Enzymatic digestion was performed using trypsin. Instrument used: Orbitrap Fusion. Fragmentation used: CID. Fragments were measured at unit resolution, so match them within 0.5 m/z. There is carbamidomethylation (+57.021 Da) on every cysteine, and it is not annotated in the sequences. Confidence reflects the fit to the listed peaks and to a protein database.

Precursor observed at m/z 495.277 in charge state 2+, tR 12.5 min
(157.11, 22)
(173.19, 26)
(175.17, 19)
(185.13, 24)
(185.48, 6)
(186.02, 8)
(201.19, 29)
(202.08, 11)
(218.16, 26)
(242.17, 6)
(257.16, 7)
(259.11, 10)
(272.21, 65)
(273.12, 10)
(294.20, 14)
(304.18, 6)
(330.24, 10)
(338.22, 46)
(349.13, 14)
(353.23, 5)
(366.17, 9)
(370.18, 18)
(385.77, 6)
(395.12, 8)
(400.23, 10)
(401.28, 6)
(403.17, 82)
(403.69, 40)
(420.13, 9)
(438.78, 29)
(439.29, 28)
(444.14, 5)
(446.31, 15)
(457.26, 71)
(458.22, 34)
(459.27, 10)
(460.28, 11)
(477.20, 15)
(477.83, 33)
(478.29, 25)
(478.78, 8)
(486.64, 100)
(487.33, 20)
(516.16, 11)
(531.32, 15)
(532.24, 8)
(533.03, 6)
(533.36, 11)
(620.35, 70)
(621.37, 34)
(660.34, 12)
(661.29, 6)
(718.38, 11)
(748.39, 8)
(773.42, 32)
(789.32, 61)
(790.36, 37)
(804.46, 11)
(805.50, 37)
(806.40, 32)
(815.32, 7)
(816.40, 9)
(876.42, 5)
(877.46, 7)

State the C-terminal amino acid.
Arginine (R)

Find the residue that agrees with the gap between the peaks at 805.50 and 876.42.
Spacing 70.92 -> alanine (A), residue mass 71.04.

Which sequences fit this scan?
* LAGQYGKPR	confident

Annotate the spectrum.
486.64 is parent-H2O++, 403.17 is y7++, 457.26 is y4, 620.35 is y5, 272.21 is y2, 805.50 is y7, 621.37 is y5 13C, 438.78 is y8++, 185.13 is b2, 157.11 is a2 or y1-H2O, 175.17 is y1, 370.18 is b4, 718.38 is b7, 516.16 is b5-NH3, 533.36 is b5, 400.23 is y3, 748.39 is y6, 815.32 is b8, 242.17 is b3, 353.23 is b4-NH3, 876.42 is y8

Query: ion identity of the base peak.
Identity of m/z 486.64: parent-H2O++ - the whole peptide after loss of water.